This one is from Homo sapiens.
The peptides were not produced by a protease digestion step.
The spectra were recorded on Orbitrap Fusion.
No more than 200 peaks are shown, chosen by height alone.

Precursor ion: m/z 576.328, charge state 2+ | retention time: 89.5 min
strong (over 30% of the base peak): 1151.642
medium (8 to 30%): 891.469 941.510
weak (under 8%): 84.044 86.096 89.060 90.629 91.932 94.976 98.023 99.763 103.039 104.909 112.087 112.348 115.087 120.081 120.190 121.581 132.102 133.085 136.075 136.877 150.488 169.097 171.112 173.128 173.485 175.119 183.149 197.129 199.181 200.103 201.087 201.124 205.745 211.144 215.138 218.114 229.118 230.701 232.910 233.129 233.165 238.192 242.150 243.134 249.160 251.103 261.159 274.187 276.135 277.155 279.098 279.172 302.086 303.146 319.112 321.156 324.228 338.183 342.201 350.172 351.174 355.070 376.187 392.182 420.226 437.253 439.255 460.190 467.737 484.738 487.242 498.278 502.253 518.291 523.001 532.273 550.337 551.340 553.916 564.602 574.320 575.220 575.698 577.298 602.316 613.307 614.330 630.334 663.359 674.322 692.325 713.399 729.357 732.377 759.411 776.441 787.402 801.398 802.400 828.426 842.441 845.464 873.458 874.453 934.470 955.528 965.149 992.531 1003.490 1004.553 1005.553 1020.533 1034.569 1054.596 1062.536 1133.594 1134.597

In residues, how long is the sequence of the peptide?
9 residues long.

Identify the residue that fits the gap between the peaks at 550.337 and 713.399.
Observed difference: 163.062. Matching residue: tyrosine (Y). Residue mass: 163.063.

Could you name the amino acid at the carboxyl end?
Residue: valine (V).

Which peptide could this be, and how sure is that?
PLLDYIYRV (prob. 95%)

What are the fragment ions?
86.096,Imm-L/I
112.087,Imm-R-NH3
136.075,Imm-Y
183.149,a(2)
211.144,b(2)
274.187,y(2)
324.228,b(3)
342.201,internal LLD
392.182,internal LDY
420.226,y(3)-NH3
437.253,y(3)
439.255,b(4)
550.337,y(4)
551.340,y(4) isotope
602.316,b(5)
713.399,y(5)
828.426,y(6)
941.510,y(7)
1034.569,b(8)
1054.596,y(8)
1151.642,parent
Likely interfering peptide: FLDLRNNFL, 2+, precursor 576.32. Ions: y(1) 132.102, b(2) 261.159, y(2) 279.172, b(3) 376.187, y(5) 663.359, b(6) 759.411, y(6) 776.441, b(7) 873.458, y(7) 891.469, y(8) 1004.553, b(8) 1020.533